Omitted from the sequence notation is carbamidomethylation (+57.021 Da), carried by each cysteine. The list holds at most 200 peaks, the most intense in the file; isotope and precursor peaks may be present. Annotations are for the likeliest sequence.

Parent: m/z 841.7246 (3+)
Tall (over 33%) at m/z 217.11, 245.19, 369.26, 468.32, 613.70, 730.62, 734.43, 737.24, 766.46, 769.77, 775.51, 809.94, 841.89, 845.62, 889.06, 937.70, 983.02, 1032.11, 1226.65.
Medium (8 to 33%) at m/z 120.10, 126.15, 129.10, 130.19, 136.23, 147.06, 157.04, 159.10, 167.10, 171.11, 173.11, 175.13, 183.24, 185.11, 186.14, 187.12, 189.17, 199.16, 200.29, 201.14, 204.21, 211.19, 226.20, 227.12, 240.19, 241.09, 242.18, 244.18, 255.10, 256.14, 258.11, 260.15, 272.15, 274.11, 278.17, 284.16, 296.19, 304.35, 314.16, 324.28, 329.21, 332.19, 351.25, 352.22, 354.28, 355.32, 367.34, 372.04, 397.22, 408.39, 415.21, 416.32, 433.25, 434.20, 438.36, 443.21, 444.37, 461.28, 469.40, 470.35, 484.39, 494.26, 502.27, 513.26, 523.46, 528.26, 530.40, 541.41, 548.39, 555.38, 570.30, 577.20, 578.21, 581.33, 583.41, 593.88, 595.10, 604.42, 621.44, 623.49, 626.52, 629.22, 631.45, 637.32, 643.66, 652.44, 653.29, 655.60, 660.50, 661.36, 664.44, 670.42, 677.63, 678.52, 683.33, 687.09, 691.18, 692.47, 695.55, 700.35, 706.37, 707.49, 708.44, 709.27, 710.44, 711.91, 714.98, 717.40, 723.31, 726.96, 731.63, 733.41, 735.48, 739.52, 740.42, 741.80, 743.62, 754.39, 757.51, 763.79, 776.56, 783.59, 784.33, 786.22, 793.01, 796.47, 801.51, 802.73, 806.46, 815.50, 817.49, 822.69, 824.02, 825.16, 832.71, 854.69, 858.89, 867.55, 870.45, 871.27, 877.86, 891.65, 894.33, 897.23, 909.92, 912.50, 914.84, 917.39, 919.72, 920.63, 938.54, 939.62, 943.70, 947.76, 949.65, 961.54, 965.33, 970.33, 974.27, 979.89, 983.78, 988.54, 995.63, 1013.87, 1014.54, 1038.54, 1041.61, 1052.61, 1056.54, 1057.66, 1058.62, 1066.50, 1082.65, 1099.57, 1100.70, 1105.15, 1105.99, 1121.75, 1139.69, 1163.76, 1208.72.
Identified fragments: 175.13 is y1; 272.15 is y2; 369.26 is y3; 468.32 is y4; 583.41 is y5; 867.55 is y7; 995.63 is y8; 1082.65 is y9; 1139.69 is y10; 1226.65 is y11; 613.70 is y11²⁺; 670.42 is y12²⁺; 726.96 is y13²⁺; 775.51 is y14²⁺; 858.89 is y15²⁺; 937.70 is y17²⁺; 988.54 is y18²⁺; 1032.11 is y19²⁺; 769.77 is y21³⁺; 217.11 is b2; 314.16 is b3; 461.28 is b4; 809.94 is y15-H3PO4²⁺; 845.62 is y16-H3PO4²⁺; 983.02 is y19-H3PO4²⁺; 296.19 is b3-H2O; 443.21 is b4-H2O; 120.10 is imm. F; 469.40 is y4 M+1
Rank 1: ESPFSTSAS[Phospho]PLLSGSQHFDVPPR
Confidence in the match: very high, 98%
Modifications: phosphorylation on S9
Chemical formula: C108H164N29O39P
Precursor mass error: +1.6 ppm
Backbone bonds with an ion: 19 of 22
Taxon: Homo sapiens

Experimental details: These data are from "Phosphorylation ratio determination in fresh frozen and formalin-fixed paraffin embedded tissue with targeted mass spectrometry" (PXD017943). Source organism: Homo sapiens. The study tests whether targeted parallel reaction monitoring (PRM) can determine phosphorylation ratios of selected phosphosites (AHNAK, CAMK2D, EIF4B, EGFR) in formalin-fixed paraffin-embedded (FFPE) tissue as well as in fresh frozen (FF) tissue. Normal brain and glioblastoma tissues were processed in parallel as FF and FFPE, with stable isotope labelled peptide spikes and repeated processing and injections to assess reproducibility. Sample conditions: material: formalin-fixed paraffin-embedded brain tissue; clinical group: glioblastoma multiforme. Instrument for these spectra: Orbitrap Fusion Lumos. Low-resolution MS/MS; allow 0.5 m/z on fragment masses.